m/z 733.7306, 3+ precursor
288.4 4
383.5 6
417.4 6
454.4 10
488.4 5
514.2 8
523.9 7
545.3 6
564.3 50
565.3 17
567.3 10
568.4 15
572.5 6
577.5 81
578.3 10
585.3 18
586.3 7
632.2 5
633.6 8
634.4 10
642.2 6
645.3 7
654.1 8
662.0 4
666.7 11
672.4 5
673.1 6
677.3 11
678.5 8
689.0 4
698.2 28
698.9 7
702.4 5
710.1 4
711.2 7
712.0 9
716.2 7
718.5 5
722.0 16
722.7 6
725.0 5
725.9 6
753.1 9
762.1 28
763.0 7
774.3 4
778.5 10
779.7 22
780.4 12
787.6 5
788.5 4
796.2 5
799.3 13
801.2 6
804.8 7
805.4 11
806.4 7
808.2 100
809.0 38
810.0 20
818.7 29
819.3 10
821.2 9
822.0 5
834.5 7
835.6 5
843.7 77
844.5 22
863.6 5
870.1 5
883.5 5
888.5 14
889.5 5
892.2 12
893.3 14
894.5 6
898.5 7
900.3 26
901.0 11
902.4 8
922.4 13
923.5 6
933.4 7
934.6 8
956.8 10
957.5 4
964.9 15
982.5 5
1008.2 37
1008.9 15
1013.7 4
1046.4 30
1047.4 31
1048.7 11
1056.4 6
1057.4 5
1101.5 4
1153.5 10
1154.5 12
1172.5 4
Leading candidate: ALSELAGYKLPYDTLFEIR, probability 99%
PTMs: none
Theoretical neutral mass: 2198.1623 Da
Precursor mass error: +3.5 ppm
Matched intensity: 54%
Source protein: NADH-ubiquinone oxidoreductase 75 kDa subunit, mitochondrial (BEMITA_LOCUS10417, A0A9P0AHB5)
Organism: Bemisia tabaci
Observed mass: 2198.170 Da
Ion assignments: b5 514.2, b10²⁺ 523.9, y4 564.3, y4 iso1 565.3, b6-H2O 567.3, y9²⁺ 577.5, b6 585.3, b6 iso1 586.3, b7 642.2, y5 677.3, y11²⁺ 698.2, b14²⁺ 762.1, y6 778.5, y12²⁺ 779.7, b8 805.4, b8 iso1 806.4, y13²⁺ 808.2, b15²⁺ 818.7, y14²⁺ 843.7, b16²⁺ 892.2, y7 893.3, y7 iso1 894.5, y15²⁺ 900.3, b9 933.4, b17²⁺ 956.8, y16²⁺ 964.9, y17²⁺ 1008.2, b10 1046.4, y8 1056.4, y8 iso1 1057.4, y9 1153.5

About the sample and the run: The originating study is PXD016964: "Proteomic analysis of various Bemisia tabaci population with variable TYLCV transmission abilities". Organism: Bemisia tabaci. Sample details: material: whole adult insects; medium: cotton seedlings. Cleavage enzyme: trypsin. The experiment used LTQ Orbitrap Velos as its mass spectrometer. Fragment masses are of low resolution, good to about 0.5 m/z.